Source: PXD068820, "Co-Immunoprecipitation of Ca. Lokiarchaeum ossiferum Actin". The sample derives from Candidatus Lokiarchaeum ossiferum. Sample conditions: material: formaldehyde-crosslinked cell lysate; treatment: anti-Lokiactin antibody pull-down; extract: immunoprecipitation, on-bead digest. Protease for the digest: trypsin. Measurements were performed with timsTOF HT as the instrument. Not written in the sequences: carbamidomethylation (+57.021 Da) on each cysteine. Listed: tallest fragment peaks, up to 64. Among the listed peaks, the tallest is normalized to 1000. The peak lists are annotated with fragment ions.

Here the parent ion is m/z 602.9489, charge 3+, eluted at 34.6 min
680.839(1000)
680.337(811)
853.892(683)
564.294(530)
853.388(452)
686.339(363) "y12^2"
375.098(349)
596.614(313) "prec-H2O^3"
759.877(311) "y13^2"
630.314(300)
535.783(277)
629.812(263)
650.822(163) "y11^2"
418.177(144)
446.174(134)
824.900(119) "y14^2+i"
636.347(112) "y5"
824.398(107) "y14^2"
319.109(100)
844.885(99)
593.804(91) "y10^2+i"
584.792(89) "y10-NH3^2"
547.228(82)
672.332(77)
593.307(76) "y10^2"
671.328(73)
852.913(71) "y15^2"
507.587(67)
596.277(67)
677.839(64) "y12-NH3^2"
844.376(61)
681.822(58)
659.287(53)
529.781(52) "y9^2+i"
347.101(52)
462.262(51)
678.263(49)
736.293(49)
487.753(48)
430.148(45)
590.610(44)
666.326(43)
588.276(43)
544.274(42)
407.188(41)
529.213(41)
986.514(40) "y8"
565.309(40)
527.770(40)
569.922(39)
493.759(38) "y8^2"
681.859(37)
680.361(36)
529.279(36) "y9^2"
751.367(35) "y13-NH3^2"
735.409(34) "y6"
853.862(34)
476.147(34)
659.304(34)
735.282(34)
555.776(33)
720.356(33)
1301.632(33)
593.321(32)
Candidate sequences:
- TGEFADQANHVNALYR as its M+1 isotope [60%]
Precursor neutral mass: 1805.825 Da (M+1 peak)